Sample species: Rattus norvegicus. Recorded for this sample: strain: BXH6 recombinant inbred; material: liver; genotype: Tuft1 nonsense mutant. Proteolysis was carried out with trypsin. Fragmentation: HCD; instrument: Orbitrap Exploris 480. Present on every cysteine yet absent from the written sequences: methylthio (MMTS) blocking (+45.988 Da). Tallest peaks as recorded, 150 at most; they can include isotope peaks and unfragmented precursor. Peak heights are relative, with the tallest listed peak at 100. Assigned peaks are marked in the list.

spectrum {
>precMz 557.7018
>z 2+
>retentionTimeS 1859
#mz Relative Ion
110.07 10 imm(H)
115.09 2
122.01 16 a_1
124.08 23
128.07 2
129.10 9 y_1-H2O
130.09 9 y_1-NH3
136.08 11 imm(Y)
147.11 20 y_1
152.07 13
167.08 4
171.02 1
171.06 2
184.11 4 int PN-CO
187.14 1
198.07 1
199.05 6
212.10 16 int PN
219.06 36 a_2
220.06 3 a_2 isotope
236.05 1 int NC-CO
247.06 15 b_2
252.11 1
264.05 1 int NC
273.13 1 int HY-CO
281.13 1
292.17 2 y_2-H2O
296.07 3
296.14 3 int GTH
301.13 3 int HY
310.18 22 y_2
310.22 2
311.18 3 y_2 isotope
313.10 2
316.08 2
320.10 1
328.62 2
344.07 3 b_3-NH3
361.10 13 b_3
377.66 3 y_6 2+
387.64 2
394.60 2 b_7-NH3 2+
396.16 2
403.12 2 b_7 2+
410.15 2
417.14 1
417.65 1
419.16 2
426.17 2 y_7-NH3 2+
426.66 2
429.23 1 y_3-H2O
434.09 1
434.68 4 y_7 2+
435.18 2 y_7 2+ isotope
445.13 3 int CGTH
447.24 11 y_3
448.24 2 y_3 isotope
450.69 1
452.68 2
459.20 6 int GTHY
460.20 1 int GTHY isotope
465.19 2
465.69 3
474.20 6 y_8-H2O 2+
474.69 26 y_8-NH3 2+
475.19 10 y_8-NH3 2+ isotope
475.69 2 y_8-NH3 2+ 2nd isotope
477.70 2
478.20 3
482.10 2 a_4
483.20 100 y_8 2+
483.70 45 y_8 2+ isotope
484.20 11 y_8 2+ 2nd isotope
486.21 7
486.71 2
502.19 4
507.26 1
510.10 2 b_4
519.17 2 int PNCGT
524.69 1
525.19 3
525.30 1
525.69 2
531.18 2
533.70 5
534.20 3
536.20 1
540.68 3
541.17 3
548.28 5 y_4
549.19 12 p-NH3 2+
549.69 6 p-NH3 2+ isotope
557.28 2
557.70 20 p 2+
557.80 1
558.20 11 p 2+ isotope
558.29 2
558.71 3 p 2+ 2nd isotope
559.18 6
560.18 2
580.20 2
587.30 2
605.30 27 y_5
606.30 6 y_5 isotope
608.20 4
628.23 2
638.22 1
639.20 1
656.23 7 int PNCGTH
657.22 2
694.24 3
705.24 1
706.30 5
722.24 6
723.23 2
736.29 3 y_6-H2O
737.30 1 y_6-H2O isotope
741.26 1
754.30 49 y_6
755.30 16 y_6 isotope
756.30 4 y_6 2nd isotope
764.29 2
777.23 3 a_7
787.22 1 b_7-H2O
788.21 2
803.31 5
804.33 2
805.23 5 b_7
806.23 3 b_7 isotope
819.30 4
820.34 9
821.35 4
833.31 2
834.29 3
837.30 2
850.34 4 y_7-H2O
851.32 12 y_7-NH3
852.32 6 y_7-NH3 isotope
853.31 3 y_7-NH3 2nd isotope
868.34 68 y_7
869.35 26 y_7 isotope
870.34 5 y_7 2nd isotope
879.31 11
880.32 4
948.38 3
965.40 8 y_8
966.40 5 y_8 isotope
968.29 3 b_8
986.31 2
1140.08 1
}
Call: CPNCGTHYK (prob. 99%)
Modified residues: only the fixed ones
Elemental formula: C44H67N13O13S4
Calculated mass: 1113.3864 Da
Explained intensity: 77%
Cleavages seen: 8 of 8
From protein: Cytochrome c oxidase subunit 5B, mitochondrial (Cox5b, P12075)
Location: 113-121
Taxon: Rattus norvegicus
Observed mass: 1113.389 Da